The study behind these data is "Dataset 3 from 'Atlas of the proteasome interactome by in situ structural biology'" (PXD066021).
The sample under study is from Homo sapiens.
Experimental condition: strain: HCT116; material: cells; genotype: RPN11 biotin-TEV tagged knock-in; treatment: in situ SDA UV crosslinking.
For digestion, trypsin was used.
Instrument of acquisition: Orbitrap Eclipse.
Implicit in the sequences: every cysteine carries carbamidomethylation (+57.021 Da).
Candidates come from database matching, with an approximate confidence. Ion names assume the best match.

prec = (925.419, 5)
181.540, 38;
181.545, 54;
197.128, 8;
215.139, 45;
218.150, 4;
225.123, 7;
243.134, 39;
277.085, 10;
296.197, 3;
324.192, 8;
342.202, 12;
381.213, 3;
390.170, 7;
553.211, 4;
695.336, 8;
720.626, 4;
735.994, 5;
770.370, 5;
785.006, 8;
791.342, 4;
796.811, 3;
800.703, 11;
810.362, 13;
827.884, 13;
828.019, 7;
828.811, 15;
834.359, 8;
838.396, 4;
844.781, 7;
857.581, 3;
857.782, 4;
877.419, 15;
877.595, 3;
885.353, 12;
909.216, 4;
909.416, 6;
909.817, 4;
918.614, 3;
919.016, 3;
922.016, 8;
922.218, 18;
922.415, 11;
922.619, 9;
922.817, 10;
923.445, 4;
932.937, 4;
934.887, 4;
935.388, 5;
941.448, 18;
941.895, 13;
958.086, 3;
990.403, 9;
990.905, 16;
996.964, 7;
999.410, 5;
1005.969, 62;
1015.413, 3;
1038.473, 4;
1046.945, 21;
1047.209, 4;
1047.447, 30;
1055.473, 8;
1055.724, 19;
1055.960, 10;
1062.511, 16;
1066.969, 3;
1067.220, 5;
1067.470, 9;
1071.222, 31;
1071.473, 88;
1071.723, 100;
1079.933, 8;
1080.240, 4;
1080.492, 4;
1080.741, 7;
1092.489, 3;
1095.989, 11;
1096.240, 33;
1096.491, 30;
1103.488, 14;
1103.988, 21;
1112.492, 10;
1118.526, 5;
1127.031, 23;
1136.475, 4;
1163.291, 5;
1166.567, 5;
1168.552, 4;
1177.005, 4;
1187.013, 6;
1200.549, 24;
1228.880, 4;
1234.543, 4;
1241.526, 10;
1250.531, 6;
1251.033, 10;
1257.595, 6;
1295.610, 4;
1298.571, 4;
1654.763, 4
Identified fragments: y2+ 218.150 | y3+ 381.213 | y6+ 695.336 | y7+ 810.362 | y8+ 923.445 | y9+ 1038.473 | y10+ 1166.567 | y11+ 1295.610 | y13++ 770.370 | y14+ 1654.763 | y14++ 827.884 | y15++ 877.419 | y16++ 941.448 | y17++ 1005.969 | y18++ 1062.511 | y19++ 1127.031 | y20++ 1200.549 | y20+++ 800.703 | y21+++ 838.396 | b2+ 243.134 | b3+ 342.202 | b16++ 941.895 | b17++ 999.410 | b18++ 1055.960 | b19++ 1112.492 | b21++ 1250.531 | y16-NH3++ 932.937 | y17-H2O++ 996.964 | y19-NH3++ 1118.526 | y20-CH4SO++ 1168.552 | b2-H2O+ 225.123 | b3-H2O+ 324.192 | b17-H2O++ 990.403 | b17-NH3++ 990.905 | b18-H2O++ 1046.945 | b18-NH3++ 1047.447 | b19-H2O++ 1103.488 | b19-NH3++ 1103.988 | b20-H2O++ 1177.005 | b21-H2O++ 1241.526 | b22-NH3++ 1298.571 | a2+ 215.139 | parent-NH3^5 922.016 | int(VP) 197.128 | int(M[Oxidation]E) 277.085 | int(LM[Oxidation]E) 390.170 | parent-NH3^5 M+1 922.218 | parent-NH3^5 M+2 922.415 | parent-NH3^5 M+3 922.619 | b21++ M+1 1251.033
Match: EIVPYNM[Oxidation]AHNAEHEACDLLM[Oxidation]EIEQVDMLEKDIDENAYAK, 98%
Modifications: oxidation on M7 and oxidation on M20; Calculated monoisotopic mass: 4622.0597 Da; Matched intensity: 50%; Bond coverage: 21 of 38; From protein: 26S proteasome non-ATPase regulatory subunit 2 (PSMD2, Q13200); Protein positions: 190-228; Species: Homo sapiens; Precursor neutral mass: 4622.059 Da